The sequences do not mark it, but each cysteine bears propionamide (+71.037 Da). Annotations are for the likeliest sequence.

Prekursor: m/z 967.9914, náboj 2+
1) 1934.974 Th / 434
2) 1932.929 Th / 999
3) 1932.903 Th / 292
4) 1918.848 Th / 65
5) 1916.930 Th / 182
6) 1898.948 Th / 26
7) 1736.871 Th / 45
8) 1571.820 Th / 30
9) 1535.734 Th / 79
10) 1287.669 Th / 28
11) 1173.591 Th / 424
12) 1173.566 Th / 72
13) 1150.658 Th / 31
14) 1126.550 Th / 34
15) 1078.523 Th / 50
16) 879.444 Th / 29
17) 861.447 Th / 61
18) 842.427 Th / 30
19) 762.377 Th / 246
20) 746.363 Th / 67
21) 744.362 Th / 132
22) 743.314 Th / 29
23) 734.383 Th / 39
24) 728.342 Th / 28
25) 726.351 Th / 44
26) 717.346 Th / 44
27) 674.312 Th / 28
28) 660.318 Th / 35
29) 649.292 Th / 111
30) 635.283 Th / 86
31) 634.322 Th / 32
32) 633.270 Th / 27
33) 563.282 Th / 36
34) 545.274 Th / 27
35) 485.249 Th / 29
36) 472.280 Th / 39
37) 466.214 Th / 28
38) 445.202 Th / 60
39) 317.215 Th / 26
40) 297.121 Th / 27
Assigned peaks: [(1173.591, "y10"), (762.377, "b8"), (744.362, "b8-H2O"), (649.292, "b7"), (635.283, "y5"), (861.447, "y7"), (445.202, "b5"), (734.383, "a8")]
ID: AQTGSGFLPSQLLDQNMK [0.90]
Modified residues: none; Elemental formula: C83H135N23O28S; Monoisotopic mass: 1933.9568 Da; Matched intensity: 28%; Bonds covered: 5 of 17; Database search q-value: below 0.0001; Protein: Islet cell autoantigen 1 (ICA1, Q05084); Location: 419-436

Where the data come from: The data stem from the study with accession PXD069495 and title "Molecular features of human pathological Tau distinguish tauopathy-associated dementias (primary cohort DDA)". This one is from Homo sapiens. Conditions of this sample: material: cerebral cortex; clinical group: chronic traumatic encephalopathy; extract: sarkosyl-insoluble fraction. Peptides were produced with trypsin as the protease. Instrument used: timsTOF Pro.